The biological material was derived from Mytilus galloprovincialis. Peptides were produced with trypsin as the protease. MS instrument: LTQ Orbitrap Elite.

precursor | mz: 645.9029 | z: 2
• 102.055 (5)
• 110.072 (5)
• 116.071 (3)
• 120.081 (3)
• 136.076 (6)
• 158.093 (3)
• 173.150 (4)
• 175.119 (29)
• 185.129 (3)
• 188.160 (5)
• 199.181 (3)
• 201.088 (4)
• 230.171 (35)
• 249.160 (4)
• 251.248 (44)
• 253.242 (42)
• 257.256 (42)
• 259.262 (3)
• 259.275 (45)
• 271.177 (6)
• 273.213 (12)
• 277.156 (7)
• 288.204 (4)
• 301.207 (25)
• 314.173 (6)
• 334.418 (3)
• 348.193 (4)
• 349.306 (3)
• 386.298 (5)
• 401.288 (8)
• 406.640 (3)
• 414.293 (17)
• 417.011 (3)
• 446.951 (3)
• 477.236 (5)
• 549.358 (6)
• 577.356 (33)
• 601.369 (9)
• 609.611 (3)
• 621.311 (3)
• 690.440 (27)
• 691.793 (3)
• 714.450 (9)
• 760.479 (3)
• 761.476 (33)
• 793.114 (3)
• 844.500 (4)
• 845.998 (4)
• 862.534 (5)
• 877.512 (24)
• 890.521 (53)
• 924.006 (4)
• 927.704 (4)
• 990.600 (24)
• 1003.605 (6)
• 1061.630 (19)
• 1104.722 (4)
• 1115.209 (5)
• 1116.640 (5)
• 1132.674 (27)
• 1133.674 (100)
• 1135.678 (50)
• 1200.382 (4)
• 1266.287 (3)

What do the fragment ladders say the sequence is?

Neutral precursor mass: 1289.791 Da, from m/z 645.9029 at charge 2+.

In the y series, reading runs from the C-terminus and begins at water plus a proton (19.018):
y1 175.119: +156.101 = R
y2 288.204: +113.085 = L/I
y3 401.288: +113.084 = L/I
y5 601.369: +200.081 = a mass that would fit A + E
y6 714.450: +113.081 = L/I
y7 877.512: +163.062 = Y
y8 990.600: +113.088 = L/I
The last y ion falls 300.20 short of MH+, which corresponds to A with the terminal +229.16

In the b series, reading runs from the N-terminus and begins at a proton (1.007):
b1 301.207: +300.200 = A with the terminal +229.16
b2 414.293: +113.086 = L/I
b3 577.356: +163.063 = Y
b4 690.440: +113.084 = L/I
b5 761.476: +71.036 = A
b6 890.521: +129.045 = E
b7 1003.605: +113.084 = L/I
Going from the last b ion to the whole peptide (MH+ minus water): 269.18 = a mass that would fit L/I + R

The match is (tmt)-AIYIAELLR (calculated mass 1289.791 Da). The ladders do not distinguish L from I.

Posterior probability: 99%
Peak identities:
mz,ion
175.119,y1
288.204,y2
401.288,y3
601.369,y5
714.450,y6
877.512,y7
990.600,y8
301.207,b1
414.293,b2
577.356,b3
690.440,b4
761.476,b5
890.521,b6
1003.605,b7
158.093,y1-NH3
271.177,y2-NH3
273.213,a1
386.298,a2
549.358,a3
314.173,IAE internal
348.193,YIA internal
477.236,YIAE internal
102.055,imm(E)
136.076,imm(Y)
230.171,tag ion